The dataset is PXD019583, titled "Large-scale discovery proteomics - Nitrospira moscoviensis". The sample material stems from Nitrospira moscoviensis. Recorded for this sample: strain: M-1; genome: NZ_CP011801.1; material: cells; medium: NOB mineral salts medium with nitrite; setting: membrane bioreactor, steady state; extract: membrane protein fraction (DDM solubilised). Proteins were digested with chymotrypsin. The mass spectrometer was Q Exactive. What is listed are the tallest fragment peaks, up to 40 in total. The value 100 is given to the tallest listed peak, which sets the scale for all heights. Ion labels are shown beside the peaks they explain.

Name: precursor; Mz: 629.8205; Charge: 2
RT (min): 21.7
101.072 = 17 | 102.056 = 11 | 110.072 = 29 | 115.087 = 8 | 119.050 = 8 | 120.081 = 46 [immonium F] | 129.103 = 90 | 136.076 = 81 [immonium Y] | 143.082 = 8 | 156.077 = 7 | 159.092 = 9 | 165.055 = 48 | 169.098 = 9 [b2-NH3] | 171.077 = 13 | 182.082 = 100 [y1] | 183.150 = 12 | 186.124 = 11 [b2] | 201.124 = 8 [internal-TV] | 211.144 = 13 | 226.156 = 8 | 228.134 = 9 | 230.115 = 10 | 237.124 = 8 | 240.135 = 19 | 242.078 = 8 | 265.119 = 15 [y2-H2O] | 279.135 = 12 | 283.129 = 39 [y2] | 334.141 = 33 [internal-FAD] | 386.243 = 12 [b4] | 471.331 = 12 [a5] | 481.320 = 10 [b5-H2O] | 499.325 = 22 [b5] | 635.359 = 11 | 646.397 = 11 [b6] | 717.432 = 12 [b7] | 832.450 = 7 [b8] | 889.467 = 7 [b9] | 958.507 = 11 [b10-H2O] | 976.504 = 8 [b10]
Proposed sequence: KGTVIFADGSTY (confident, 99%)
Modifications: none
Calculated monoisotopic mass: 1257.6241 Da
Error: +1.8 ppm
Intensity explained: 56%
Cleavages seen: 9 of 11
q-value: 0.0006
From protein: RND efflux system, membrane fusion protein (NITMOv2_0024, A0A0K2G6A9)
Residues: 248-259
Organism: Nitrospira moscoviensis
Residues the ladder does not order: K1-G2, T3-V4